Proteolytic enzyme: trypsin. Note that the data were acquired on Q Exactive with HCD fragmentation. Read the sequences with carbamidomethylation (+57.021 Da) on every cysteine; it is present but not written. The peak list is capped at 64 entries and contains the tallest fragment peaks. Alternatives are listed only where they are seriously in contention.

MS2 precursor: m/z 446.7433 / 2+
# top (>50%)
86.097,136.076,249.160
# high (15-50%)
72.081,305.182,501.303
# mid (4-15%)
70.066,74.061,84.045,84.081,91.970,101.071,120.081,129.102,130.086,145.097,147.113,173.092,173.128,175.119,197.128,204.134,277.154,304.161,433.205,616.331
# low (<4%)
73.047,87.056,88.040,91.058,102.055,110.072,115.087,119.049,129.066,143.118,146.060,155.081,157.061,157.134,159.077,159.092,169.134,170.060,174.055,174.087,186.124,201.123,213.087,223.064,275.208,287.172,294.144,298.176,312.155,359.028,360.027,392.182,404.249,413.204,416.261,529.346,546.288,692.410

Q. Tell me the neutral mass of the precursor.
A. The neutral mass is 891.472 Da, from (m/z − 1.00728) × 2.

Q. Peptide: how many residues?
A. Residue count: 8.

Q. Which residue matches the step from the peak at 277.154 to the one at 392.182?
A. The gap amounts to 115.028; the matching residue is aspartate (D) at residue mass 115.027.

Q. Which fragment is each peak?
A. 70.066 imm. P | 72.081 imm. V | 74.061 imm. T | 84.081 imm. K-NH3 | 86.097 imm. L/I | 88.040 imm. D | 129.102 y1-H2O | 130.086 y1-NH3 | 136.076 imm. Y | 147.113 y1 | 159.077 internal TG | 169.134 internal PV-CO | 173.128 internal VT-CO | 186.124 y2-H2O | 197.128 internal PV | 201.123 internal VT | 204.134 y2 | 213.087 internal DP | 249.160 a2 | 277.154 b2 | 287.172 y3-H2O | 298.176 internal PVT | 305.182 y3 | 312.155 internal DPV | 392.182 b3 | 404.249 y4 | 413.204 internal DPVT | 501.303 y5 | 616.331 y6

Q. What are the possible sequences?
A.
* YIDPVTGK (almost certain, 99%)